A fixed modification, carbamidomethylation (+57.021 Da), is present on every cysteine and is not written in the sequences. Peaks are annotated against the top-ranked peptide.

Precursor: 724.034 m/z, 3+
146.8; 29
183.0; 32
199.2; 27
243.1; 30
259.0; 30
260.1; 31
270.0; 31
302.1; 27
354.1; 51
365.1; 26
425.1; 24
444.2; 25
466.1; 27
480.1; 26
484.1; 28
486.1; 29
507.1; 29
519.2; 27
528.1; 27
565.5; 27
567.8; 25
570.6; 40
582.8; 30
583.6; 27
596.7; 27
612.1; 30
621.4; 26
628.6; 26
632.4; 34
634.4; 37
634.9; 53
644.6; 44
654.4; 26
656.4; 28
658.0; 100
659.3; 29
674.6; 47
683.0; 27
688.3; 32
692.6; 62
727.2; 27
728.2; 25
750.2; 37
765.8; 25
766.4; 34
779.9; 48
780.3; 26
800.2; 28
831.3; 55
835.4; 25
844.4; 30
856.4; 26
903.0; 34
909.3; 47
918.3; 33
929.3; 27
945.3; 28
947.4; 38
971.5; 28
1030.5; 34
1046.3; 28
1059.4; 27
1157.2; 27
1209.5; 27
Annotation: 146.8 (y(1) +K); 260.1 (y(2) +L); 1030.5 (y(9)); 659.3 (y(12)++ +TGK); 779.9 (y(14)++ +IE); 909.3 (y(16)++ +EE); 354.1 (b(3) +[-17.0265]-QEI); 612.1 (b(5) +EE); 570.6 (b(10)++); 243.1 (y(2)-NH3); 835.4 (y(15)-H2O++); 466.1 (b(4)-NH3); 844.4 (y(7) or y(15)++)
Leading candidate: [-17.0265]-QEIEEIETGKADKNDNLLK
Probability correct: 0.99
Modifications: cyclisation to pyroglutamate on the N-terminus; Formula: C92H152N24O36; Theoretical neutral mass: 2169.0801 Da; Intensity explained: 21%; Measured neutral mass: 2169.080 Da

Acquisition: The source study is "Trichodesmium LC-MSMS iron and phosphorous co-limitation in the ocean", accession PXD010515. The material is from Trichodesmium erythraeum IMS101. Proteolysis: trypsin. Instrument for these spectra: Orbitrap Fusion. Low-resolution MS/MS; allow 0.5 m/z on fragment masses.